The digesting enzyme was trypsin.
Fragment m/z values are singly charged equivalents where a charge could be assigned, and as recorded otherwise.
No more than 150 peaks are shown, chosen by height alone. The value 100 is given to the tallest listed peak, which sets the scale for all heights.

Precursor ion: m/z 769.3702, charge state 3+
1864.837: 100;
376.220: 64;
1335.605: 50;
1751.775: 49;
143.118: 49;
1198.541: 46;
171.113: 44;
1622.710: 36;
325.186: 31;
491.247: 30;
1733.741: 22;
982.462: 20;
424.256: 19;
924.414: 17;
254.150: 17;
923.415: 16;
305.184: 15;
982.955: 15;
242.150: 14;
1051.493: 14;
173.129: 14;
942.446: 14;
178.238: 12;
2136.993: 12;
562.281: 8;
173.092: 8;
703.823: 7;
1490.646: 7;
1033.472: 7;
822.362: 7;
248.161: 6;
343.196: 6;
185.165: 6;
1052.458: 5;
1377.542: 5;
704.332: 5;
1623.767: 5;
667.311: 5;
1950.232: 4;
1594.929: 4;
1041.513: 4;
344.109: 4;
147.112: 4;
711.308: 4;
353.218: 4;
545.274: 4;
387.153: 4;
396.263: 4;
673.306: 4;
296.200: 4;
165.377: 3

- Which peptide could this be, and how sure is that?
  {"GLATVIESEAHFQTEMAN(+0.98)AGTK": "99%"}

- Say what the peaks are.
  * 147.112 = y1
* 248.161 = y2
* 305.184 = y3
* 376.220 = y4
* 491.247 = y5
* 562.281 = y6
* 822.362 = y8
* 923.415 = y9
* 1198.541 = y11
* 1335.605 = y12
* 703.823 = y13²⁺
* 1622.710 = y15
* 1751.775 = y16
* 1864.837 = y17
* 982.462 = y18²⁺
* 171.113 = b2
* 242.150 = b3
* 343.196 = b4
* 1033.472 = y10-H2O
* 1733.741 = y16-H2O
* 924.414 = y17-NH3²⁺
* 325.186 = b4-H2O
* 424.256 = b5-H2O
* 143.118 = a2
* 173.092 = internal AT

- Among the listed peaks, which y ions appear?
  y1, y2, y3, y4, y5, y6, y8, y9, y11, y12, y13, y15, y16, y17 and y18.

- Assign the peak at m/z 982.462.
  m/z 982.462 is assigned as y18²⁺, that is, the last 18 residues (VIESEAHFQTEMANAGTK), charge 2+.

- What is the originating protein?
  Thioredoxin-like protein 1 (LOC113494522, A0A7E5VKA2, Trichoplusia ni), residues 2 to 23.

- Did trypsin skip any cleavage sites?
  None present.